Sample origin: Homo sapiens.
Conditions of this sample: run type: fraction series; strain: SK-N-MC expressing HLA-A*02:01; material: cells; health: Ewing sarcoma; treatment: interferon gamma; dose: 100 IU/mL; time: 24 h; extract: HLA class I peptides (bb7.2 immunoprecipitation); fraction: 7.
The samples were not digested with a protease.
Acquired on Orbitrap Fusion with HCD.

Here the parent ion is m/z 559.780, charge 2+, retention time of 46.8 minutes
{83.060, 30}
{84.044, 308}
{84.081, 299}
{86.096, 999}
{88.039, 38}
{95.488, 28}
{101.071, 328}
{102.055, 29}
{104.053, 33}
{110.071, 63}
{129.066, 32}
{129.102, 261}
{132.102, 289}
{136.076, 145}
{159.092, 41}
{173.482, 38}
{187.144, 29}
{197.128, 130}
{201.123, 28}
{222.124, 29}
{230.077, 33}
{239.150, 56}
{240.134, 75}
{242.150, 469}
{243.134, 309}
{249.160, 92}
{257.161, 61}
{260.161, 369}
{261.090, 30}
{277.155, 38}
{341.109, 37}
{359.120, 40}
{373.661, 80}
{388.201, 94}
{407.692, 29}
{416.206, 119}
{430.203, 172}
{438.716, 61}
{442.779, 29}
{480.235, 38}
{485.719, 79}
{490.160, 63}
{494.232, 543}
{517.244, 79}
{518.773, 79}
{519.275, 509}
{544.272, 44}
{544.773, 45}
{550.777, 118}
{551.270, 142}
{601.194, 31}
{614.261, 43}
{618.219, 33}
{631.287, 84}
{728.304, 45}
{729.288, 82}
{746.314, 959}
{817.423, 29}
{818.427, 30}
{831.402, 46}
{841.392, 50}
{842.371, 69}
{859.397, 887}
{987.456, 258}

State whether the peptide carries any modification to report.
Nope.

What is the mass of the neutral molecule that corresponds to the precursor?
M = (m/z − 1.00728) × 2 = 1117.545 Da.

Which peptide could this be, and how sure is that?
KQMENDIQL
Confidence in the match: confident

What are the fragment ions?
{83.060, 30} none
{84.044, 308} imm E-H2O
{84.081, 299} imm K-NH3
{86.096, 999} imm L/I
{88.039, 38} imm D
{95.488, 28} none
{101.071, 328} imm Q
{102.055, 29} imm E
{104.053, 33} imm M
{110.071, 63} none
{129.066, 32} none
{129.102, 261} none
{132.102, 289} y_1
{136.076, 145} none
{159.092, 41} none
{173.482, 38} none
{187.144, 29} none
{197.128, 130} none
{201.123, 28} none
{222.124, 29} none
{230.077, 33} internal-ND
{239.150, 56} b_2-H2O
{240.134, 75} b_2-NH3
{242.150, 469} y_2-H2O
{243.134, 309} y_2-NH3
{249.160, 92} none
{257.161, 61} b_2
{260.161, 369} y_2
{261.090, 30} internal-ME
{277.155, 38} none
{341.109, 37} internal-END-H2O
{359.120, 40} internal-END
{373.661, 80} b_6++
{388.201, 94} b_3
{407.692, 29} none
{416.206, 119} none
{430.203, 172} b_7++
{438.716, 61} none
{442.779, 29} none
{480.235, 38} none
{485.719, 79} b_8-NH3++
{490.160, 63} internal-MEND
{494.232, 543} b_8++
{517.244, 79} b_4
{518.773, 79} none
{519.275, 509} none
{544.272, 44} none
{544.773, 45} none
{550.777, 118} precursor-H2O++
{551.270, 142} precursor-NH3++
{601.194, 31} none
{614.261, 43} b_5-NH3
{618.219, 33} none
{631.287, 84} b_5
{728.304, 45} b_6-H2O
{729.288, 82} b_6-NH3
{746.314, 959} b_6
{817.423, 29} none
{818.427, 30} none
{831.402, 46} a_7
{841.392, 50} b_7-H2O
{842.371, 69} b_7-NH3
{859.397, 887} b_7
{987.456, 258} b_8

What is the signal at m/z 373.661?
Peak m/z 373.661 -> b_6++: the first 6 residues (KQMEND), charge 2+.